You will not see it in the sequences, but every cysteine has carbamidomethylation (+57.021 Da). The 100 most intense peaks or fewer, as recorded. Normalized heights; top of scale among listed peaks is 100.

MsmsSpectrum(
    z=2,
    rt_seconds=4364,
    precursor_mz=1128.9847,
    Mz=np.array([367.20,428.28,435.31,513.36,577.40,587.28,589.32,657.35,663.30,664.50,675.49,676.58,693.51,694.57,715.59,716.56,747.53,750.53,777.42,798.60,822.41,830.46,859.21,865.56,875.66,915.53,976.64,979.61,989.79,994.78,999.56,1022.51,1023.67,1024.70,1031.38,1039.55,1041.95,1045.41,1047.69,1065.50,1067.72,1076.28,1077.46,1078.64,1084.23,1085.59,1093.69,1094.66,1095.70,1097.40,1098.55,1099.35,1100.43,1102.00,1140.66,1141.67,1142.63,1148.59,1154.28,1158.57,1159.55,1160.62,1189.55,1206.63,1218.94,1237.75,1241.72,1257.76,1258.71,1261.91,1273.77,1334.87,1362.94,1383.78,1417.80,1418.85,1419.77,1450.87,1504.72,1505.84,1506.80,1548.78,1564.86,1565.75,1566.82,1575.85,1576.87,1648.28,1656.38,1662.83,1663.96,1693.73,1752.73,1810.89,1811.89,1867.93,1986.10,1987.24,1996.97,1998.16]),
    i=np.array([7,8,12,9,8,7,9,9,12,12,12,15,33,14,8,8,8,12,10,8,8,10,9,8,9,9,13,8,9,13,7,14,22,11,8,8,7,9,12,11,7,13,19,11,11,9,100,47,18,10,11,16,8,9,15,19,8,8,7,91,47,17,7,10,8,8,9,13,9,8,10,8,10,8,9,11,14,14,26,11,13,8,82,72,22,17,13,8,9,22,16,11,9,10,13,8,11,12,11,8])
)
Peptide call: AAASFFSASCVPCADQSSFPK + a sodium ion in place of a proton (+21.982 Da) (site open) [90%]
Ions assigned:
- y6, 693.51
- y7, 830.46
- y10, 1158.57
- y11, 1257.76
- y12, 1417.80
- y13, 1504.72
- y14, 1575.85
- y15, 1662.83
- y18++, 1022.51
- y20++, 1093.69
- b15, 1564.86
- y6-H2O, 675.49
- b6-H2O, 577.40
- b7-H2O, 664.50
- b9-H2O, 822.41
- b19-NH3, 1996.97
- y6 isotope, 694.57
- y10 isotope, 1159.55
- y11 isotope, 1258.71
- y13 isotope, 1505.84
- b15 isotope, 1565.75
- y14 isotope, 1576.87
- y15 isotope, 1663.96
- b19-NH3 isotope, 1998.16

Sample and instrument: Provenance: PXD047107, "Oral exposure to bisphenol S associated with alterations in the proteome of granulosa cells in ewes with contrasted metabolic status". Organism of origin: Ovis aries. Recorded for this sample: strain: Ile-de-France; material: granulosa cells from preovulatory follicles; fraction: gel band 1. Proteolysis was carried out with trypsin. These spectra were measured on LTQ Orbitrap Velos. The fragment scans are low resolution (about ±0.5 m/z).